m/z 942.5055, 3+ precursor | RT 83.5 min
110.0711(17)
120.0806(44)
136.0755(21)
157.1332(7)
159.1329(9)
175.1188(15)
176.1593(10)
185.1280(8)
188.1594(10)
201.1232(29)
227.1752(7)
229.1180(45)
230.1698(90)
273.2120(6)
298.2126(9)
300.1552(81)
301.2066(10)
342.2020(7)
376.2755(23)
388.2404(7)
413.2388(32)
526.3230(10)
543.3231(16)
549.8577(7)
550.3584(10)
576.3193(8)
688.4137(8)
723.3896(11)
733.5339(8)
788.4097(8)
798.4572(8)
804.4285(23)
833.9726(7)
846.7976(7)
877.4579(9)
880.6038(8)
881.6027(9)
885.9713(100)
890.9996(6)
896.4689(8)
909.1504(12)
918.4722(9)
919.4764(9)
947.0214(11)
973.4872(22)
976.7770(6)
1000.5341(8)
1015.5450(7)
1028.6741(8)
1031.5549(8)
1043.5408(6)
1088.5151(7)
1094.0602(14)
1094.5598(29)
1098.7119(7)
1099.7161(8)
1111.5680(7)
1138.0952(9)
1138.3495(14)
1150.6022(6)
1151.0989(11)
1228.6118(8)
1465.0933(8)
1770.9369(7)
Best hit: DLAILLGMLDPVEK[TMT6plex]DANNMPVTAR
Confidence in the match: 99%
Elemental formula: C120[13C]4H210N31[15N]O38S2
Calculated mass: 2824.5030 Da
Error: -2.9 ppm
Intensity explained: 58%
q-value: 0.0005
Protein: Peroxiredoxin-6 (Prdx6, Q6A0D0)
Precursor neutral mass: 2824.495 Da
Residues the ladder does not order: D1-L2, G7-D10, P11-E13, A16-N17, N18-M19, P20-A23
Explained peaks: y1 at 175.1188; y5 at 543.3231; y7 at 788.4097; y9 at 973.4872; y10 at 1088.5151; y11++ at 723.3896; y14 at 1770.9369; y14++ at 885.9713; y18++ at 1094.0602; y19++ at 1150.6022; b2 at 229.1180; b3 at 300.1552; b4 at 413.2388; b5 at 526.3230; y14-NH3++ at 877.4579; a2 at 201.1232; internal LA-CO at 157.1332; internal LA at 185.1280; internal IL at 227.1752; internal LAI at 298.2126; internal PVEK[TMT6plex]D at 798.4572; tag ion at 230.1698; y18++ M+1 at 1094.5598; y19++ M+1 at 1151.0989

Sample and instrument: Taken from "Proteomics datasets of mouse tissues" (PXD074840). This sample is of Mus musculus origin. Sample details: strain: C57BL/6N; sex: male and female mixed in TMT set. Proteolysis was carried out with trypsin. Tandem mass spectra were obtained on Orbitrap Exploris 240 by means of HCD fragmentation.